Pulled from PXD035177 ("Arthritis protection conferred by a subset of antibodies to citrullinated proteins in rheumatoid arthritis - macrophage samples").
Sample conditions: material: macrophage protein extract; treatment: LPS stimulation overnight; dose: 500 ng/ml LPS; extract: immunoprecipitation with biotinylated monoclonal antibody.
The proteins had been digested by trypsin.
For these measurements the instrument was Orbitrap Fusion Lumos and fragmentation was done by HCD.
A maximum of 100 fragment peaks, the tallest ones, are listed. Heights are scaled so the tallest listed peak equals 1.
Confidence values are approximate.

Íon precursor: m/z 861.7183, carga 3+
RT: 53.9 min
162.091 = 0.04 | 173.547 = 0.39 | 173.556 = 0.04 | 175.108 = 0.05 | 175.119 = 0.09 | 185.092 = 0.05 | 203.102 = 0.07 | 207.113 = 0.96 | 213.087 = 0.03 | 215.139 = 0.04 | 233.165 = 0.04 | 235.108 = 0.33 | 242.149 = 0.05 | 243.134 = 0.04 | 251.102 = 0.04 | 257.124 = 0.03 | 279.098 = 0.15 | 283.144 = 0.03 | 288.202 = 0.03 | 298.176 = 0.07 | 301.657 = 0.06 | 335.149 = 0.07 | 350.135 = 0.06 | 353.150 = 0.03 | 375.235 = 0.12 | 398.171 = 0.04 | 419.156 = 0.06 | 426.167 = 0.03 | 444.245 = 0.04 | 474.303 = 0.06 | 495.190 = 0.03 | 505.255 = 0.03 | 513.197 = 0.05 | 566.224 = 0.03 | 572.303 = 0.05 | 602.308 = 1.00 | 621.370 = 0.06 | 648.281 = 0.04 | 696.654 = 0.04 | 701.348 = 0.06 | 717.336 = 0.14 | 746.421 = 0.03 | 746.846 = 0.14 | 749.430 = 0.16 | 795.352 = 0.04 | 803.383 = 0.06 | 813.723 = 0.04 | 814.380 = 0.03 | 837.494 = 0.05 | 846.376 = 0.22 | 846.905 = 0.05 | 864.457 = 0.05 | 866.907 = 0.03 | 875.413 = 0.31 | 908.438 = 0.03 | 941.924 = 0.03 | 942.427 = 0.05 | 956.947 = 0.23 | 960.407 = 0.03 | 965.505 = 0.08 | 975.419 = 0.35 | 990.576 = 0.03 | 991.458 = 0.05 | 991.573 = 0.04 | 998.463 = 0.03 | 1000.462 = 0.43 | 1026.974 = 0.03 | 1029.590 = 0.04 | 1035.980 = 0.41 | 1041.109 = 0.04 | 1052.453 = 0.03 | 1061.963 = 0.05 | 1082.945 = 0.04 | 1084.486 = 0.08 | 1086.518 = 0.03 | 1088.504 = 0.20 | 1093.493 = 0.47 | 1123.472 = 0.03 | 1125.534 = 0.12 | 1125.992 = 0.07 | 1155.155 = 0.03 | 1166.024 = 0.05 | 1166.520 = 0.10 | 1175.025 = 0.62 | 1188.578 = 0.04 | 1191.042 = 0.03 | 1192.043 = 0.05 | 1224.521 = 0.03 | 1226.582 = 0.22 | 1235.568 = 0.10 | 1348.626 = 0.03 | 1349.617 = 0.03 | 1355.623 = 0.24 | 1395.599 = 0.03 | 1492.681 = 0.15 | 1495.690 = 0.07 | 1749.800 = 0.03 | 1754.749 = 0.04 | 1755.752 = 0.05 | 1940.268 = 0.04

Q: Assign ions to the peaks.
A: y1 +R (175.119), y2 +L (288.202), y3 +S (375.235), y4 +V (474.303), y5 +F (621.370), y6 +Q (749.430), y7 +D (864.457), y8 +T (965.505), y9 +C(cam) (1125.534), y10 +T (1226.582), y11 +E (1355.623), y12 +H (1492.681), y12^2+ (746.846), y13^2+ +L (803.383), y14^2+ +S (846.905), y15^2+ +G (875.413), y16^2+ +Y (956.947), y17^2+ +S (1000.462), y18^2+ +A (1035.980), y19^2+ +D (1093.493), y20^2+ +Y (1175.025), b2 +SF (235.108), b3 +Y (398.171), b4 +D (513.197), y15-17^2+ (866.907), y17-18^2+ (991.458), y18-18^2+ (1026.974), y19-18^2+ (1084.486), y20-18^2+ (1166.024), y20-17^2+ (1166.520), b4-18 (495.190), b5-18 (566.224), a2 (207.113), internal-SY (251.102), internal-YD (279.098), internal-YDA (350.135), internal-FYD (426.167)

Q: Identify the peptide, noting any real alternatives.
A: SFYDASYGSLHETC(cam)TDQFVSLR
Match confidence: almost certain
Other candidates: -

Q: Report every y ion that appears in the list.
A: y1, y2, y3, y4, y5, y6, y7, y8, y9, y10, y11, y12, y13, y14, y15, y16, y17, y18, y19 and y20.

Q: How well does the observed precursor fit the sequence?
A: The error is -2.0 ppm relative to the theoretical m/z of 861.7201.

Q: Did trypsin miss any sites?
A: No missed cleavages.

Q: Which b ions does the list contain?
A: b2, b3 and b4.